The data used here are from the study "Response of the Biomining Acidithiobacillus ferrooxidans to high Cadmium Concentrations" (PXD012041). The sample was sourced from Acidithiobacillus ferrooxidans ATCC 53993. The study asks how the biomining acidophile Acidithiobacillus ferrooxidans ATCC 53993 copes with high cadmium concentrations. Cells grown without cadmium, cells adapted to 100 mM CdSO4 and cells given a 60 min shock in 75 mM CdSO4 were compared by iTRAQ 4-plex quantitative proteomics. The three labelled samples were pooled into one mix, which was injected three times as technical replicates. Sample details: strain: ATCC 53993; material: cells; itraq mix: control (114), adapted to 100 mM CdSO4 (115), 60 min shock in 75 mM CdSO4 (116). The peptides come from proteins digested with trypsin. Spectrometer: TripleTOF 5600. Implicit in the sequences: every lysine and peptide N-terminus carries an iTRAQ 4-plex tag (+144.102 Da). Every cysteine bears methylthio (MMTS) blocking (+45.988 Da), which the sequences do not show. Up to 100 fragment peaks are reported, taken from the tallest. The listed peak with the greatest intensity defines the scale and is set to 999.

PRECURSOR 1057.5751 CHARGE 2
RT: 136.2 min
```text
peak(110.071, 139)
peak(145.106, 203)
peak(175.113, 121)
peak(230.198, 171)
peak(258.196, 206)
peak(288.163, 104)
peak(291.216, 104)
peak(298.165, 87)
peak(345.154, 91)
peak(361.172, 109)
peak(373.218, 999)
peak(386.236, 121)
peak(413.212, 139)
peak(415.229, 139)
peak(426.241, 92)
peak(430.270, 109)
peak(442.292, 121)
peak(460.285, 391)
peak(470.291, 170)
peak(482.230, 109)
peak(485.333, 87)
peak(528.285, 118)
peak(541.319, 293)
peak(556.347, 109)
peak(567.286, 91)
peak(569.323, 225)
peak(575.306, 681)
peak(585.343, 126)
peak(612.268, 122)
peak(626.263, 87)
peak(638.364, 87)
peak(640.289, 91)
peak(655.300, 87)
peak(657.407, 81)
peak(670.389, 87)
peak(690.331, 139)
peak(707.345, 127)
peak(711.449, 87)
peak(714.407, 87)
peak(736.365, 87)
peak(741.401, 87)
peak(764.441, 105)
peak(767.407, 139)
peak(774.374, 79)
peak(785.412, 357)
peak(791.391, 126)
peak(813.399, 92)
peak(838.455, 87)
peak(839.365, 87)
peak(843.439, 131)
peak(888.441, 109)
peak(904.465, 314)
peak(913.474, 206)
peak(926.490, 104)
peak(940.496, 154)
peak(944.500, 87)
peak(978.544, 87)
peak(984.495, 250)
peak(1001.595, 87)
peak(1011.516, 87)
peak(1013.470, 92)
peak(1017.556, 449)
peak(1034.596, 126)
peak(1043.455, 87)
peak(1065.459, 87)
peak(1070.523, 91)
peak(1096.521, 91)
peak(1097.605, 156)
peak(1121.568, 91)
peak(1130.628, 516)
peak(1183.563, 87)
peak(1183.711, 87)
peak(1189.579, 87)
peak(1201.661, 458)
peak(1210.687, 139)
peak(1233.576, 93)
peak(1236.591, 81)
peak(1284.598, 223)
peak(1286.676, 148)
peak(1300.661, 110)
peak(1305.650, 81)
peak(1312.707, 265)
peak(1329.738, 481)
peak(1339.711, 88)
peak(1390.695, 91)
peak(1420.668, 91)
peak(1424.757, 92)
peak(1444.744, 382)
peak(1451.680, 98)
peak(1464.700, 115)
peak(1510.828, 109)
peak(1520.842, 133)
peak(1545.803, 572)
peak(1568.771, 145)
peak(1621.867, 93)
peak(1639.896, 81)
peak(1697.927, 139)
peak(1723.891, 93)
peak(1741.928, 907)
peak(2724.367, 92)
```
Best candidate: LDPVTDQAILLTDDATLR
Certainty: secure, 99%
Other candidates: none
Modifications: only the fixed ones | Elemental formula: C89[13C]3H156N23[15N]O32 | Theoretical neutral mass: 2113.1388 Da | Precursor error: -1.5 ppm | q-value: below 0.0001 | Taxon: Acidithiobacillus ferrooxidans | Precursor neutral mass: 2113.136 Da | Residues the ladder does not order: P3-V4, A15-R18
Annotation:
460.285  y4
575.306  y5
690.331  y6
791.391  y7
904.465  y8
1017.556  y9
1130.628  y10
1201.661  y11
1329.738  y12
1444.744  y13
1545.803  y14
1741.928  y16
258.196  b1
373.218  b2
670.389  b5
785.412  b6
913.474  b7
984.495  b8
1097.605  b9
1210.687  b10
774.374  y7-NH3
1312.707  y12-NH3
1723.891  y16-H2O
767.407  b6-H2O
230.198  a1